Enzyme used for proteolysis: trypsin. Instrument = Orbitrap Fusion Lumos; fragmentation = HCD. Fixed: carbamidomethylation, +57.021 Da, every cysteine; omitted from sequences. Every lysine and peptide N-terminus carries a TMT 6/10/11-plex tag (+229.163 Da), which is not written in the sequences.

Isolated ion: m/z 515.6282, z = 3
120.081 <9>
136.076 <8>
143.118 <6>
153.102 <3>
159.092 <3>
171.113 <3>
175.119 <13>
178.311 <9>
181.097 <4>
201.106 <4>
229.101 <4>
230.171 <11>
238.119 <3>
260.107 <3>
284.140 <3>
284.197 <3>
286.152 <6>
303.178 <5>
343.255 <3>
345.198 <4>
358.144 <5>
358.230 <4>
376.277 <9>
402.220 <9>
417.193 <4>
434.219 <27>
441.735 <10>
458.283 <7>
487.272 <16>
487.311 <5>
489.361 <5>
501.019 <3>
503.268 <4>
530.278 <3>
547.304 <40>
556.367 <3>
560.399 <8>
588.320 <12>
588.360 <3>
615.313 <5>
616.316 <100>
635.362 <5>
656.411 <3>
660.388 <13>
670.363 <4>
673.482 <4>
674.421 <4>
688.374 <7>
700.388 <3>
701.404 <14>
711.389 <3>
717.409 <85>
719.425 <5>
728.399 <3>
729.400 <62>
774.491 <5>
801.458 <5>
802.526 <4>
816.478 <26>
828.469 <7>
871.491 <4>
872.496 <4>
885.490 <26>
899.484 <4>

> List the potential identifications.
GAEEIVGILMQR
Assignment confidence: 99%

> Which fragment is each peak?
143.118 internal-GI-CO, 171.113 internal-GI, 175.119 y(1), 230.171 cleaved tag, 260.107 internal-MQ, 284.197 internal-GIL, 286.152 y(2)-NH3, 303.178 y(2), 358.230 b(2), 417.193 y(3)-NH3, 434.219 y(3), 487.272 b(3), 530.278 y(4)-NH3, 547.304 y(4), 588.320 a(4), 616.316 b(4), 660.388 y(5), 700.388 y(6)-NH3, 701.404 a(5), 711.389 b(5)-H2O, 717.409 y(6), 729.400 b(5), 816.478 y(7), 828.469 b(6), 885.490 b(7)

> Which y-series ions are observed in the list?
y1, y2, y3, y4, y5, y6 and y7.

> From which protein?
Meiosis-specific protein ASY2 (ASY2, F4JTJ9), residues 1306 to 1317; number of other genes with the same peptide: 15.

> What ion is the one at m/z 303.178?
The annotation at m/z 303.178 is y(2), which stands for the last 2 residues (QR), charge 1+.